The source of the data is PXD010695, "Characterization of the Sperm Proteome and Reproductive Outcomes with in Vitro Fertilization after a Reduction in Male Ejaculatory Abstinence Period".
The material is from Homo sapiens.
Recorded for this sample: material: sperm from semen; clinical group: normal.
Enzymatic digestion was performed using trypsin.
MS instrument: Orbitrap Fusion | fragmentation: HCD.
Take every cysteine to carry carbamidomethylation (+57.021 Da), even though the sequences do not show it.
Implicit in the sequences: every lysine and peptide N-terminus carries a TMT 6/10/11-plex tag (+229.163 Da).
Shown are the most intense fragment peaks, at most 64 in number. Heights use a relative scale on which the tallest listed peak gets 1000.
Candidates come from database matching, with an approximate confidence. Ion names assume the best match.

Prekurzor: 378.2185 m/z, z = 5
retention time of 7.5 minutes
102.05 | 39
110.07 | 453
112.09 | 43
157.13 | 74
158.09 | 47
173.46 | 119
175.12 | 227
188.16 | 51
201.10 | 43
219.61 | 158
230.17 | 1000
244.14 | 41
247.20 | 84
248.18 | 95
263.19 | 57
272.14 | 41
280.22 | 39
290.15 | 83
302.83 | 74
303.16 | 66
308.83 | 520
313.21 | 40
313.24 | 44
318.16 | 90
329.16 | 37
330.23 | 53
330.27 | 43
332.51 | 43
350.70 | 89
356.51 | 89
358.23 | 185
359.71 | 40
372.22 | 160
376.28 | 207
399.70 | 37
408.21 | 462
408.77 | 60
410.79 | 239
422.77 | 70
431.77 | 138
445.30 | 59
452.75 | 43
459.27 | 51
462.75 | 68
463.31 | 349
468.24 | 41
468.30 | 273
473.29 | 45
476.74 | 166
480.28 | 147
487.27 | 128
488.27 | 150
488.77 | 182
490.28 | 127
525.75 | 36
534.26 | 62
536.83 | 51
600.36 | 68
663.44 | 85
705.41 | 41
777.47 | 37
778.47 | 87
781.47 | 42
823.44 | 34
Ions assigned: y1 (376.28) | y2 (463.31) | y3++ (410.79) | y4++ (468.30) | y5++ (536.83) | b1 (358.23) | b2 (487.27) | b4++ (350.70) | b5++ (408.21) | b6++ (476.74) | b6+++ (318.16) | b7++ (534.26) | b7+++ (356.51) | y2-H2O (445.30) | b5-NH3++ (399.70) | b7-NH3++ (525.75) | a1 (330.23) | a2 (459.27) | internal GRD (329.16) | imm. E (102.05) | imm. H (110.07) | imm. R-NH3 (112.09) | intact tag (230.17)
Top hit: QEGRDHDKSK
Confidence in the match: 99%
Mass error: -0.9 ppm
Share of listed intensity explained: 53%
Bond coverage: 8 of 9
Precursor neutral mass: 1886.056 Da
Stretches of unproven order: G3-R4